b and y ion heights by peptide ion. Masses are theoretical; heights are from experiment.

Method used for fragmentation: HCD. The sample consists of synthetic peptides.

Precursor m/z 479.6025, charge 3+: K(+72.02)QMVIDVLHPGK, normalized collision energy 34
-----
147.1128|19.4% <y1>
204.1343|22.6% <y2>
219.6266|5.4% <y4²⁺>
301.1870|100.0% <y3>
325.7029|2.3% <y6²⁺>
329.1819|68.8% <b2>
438.2459|22.7% <y4>
439.7584|2.5% <y8²⁺>
460.2224|67.3% <b3>
500.2808|3.4% <b8²⁺>
551.3300|19.4% <y5>
559.2908|35.8% <b4>
650.3984|15.9% <y6>
672.3749|4.1% <b5>
765.4254|44.4% <y7>
787.4019|12.3% <b6>
878.5094|17.1% <y8>
886.4703|2.2% <b7>
977.5778|3.4% <y9>
-----

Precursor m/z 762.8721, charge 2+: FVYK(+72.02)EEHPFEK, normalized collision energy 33
-----
147.1128|25.0% <y1>
247.1441|42.9% <b2>
276.1554|14.6% <y2>
423.2238|18.9% <y3>
520.2766|100.0% <y4>
558.2720|14.1% <y8²⁺>
639.8037|31.4% <y9²⁺>
657.3355|19.8% <y5>
786.3781|12.7% <y6>
868.4087|7.4% <b6>
915.4207|41.8% <y7>
1005.4677|10.0% <b7>
1115.5367|37.5% <y8>
1249.5887|4.2% <b9>
1278.6001|61.0% <y9>
1378.6313|9.7% <b10>
-----

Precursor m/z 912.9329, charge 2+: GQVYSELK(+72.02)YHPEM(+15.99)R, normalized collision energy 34
-----
175.1190|30.6% <y1>
186.0873|100.0% <b2>
285.1557|28.1% <b3>
322.1544|10.5% <y2>
548.2497|22.5% <y4>
685.3086|11.1% <y5>
848.3719|14.6% <y6>
1048.4880|8.1% <y7>
1290.6147|7.8% <y9>
1377.6467|8.8% <y10>
1540.7101|7.0% <y11>
-----

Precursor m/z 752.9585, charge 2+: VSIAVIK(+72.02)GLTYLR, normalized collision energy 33
-----
175.1190|19.9% <y1>
187.1077|8.8% <b2>
288.2030|5.0% <y2>
300.1918|18.6% <b3>
371.2289|46.0% <b4>
451.2664|11.4% <y3>
461.7715|3.8% <y7²⁺>
470.2973|10.4% <b5>
518.3135|4.1% <y8²⁺>
552.3140|18.6% <y4>
583.3813|2.2% <b6>
665.3981|8.6% <y5>
722.4196|91.5% <y6>
922.5356|83.4% <y7>
1035.6198|100.0% <y8>
1134.6881|59.4% <y9>
1205.7252|46.4% <y10>
1318.8093|6.3% <y11>
1405.8413|3.6% <y12>
-----

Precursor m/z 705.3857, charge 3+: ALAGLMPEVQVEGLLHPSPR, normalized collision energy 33
-----
175.1190|44.4% <y1>
185.1284|6.8% <b2>
256.1656|57.4% <b3>
272.1717|5.3% <y2>
313.1870|86.2% <b4>
426.2711|15.9% <b5>
844.9431|100.0% <y15²⁺>
901.4851|14.1% <y16²⁺>
929.9958|74.5% <y17²⁺>
-----

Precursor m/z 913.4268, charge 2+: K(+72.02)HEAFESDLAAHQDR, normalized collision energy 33
-----
175.1190|15.1% <y1>
290.1459|3.9% <y2>
338.1823|100.0% <b2>
418.2045|7.3% <y3>
467.2249|38.5% <b3>
538.2620|16.4% <b4>
555.2634|11.0% <y4>
626.3005|13.0% <y5>
680.3180|1.8% <y12²⁺>
685.3304|8.9% <b5>
697.3376|12.2% <y6>
744.8393|2.4% <y13²⁺>
810.4217|27.1% <y7>
813.3688|22.6% <y14²⁺>
814.3730|5.6% <b6>
901.4050|1.6% <b7>
925.4486|7.3% <y8>
1012.4807|26.8% <y9>
1016.4319|6.4% <b8>
1129.5160|4.3% <b9>
1141.5232|27.8% <y10>
1200.5531|4.1% <b10>
1271.5902|5.3% <b11>
1288.5917|35.3% <y11>
1359.6288|49.3% <y12>
1408.6492|2.0% <b12>
1488.6714|54.7% <y13>
1625.7302|1.9% <y14>
1651.7347|1.7% <b14>
-----

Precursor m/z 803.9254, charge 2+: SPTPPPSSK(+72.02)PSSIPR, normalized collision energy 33
-----
175.1190|39.6% <y1>
185.0921|14.5% <b2>
286.1397|6.2% <b3>
383.1925|2.6% <b4>
564.3064|16.8% <y10²⁺>
612.8328|100.0% <y11²⁺>
656.3726|16.2% <y6>
661.3591|99.5% <y12²⁺>
856.4887|3.3% <y7>
943.5207|3.0% <y8>
1030.5527|12.6% <y9>
1127.6055|41.3% <y10>
1224.6583|51.4% <y11>
1321.7111|31.4% <y12>
1422.7587|4.9% <y13>
-----

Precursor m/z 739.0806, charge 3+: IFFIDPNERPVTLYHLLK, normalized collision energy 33
-----
147.1128|27.0% <y1>
187.1441|6.5% <y3²⁺>
260.1969|37.7% <y2>
261.1598|65.0% <b2>
373.2809|13.3% <y3>
408.2282|16.6% <b3>
790.4514|100.0% <y13²⁺>
847.9648|14.0% <y14²⁺>
904.5069|24.1% <y15²⁺>
978.0411|43.1% <y16²⁺>
978.5225|42.9% <b16²⁺>
1051.5753|7.9% <y17²⁺>
-----

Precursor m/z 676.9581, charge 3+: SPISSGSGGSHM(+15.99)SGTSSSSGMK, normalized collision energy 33
-----
185.0921|84.2% <b2>
298.1761|36.0% <b3>
822.8331|83.8% <y18²⁺>
866.3491|100.0% <y19²⁺>
922.8911|66.0% <y20²⁺>
928.4041|41.0% <y10>
-----

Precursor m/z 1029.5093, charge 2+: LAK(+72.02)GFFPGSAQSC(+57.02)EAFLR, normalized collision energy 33
-----
175.1190|56.1% <y1>
185.1284|8.7% <b2>
288.2030|20.8% <y2>
385.2445|100.0% <b3>
435.2714|25.7% <y3>
442.2660|28.1% <b4>
506.3085|52.3% <y4>
589.3344|44.4% <b5>
635.3511|11.8% <y5>
1225.5630|41.1% <y11>
1673.7740|32.6% <y15>
-----

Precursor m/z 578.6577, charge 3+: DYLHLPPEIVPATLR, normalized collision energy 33
-----
175.1190|16.4% <y1>
279.1739|27.2% <y5²⁺>
288.2030|2.0% <y2>
389.2507|8.1% <y3>
418.7187|2.3% <b7²⁺>
460.2878|14.5% <y4>
483.2400|2.2% <b8²⁺>
529.2405|25.2% <b4>
557.3406|100.0% <y5>
642.3246|38.6% <b5>
656.4090|8.5% <y6>
739.3774|3.6% <b6>
769.4930|3.8% <y7>
965.4727|21.8% <b8>
1078.5568|10.9% <b9>
-----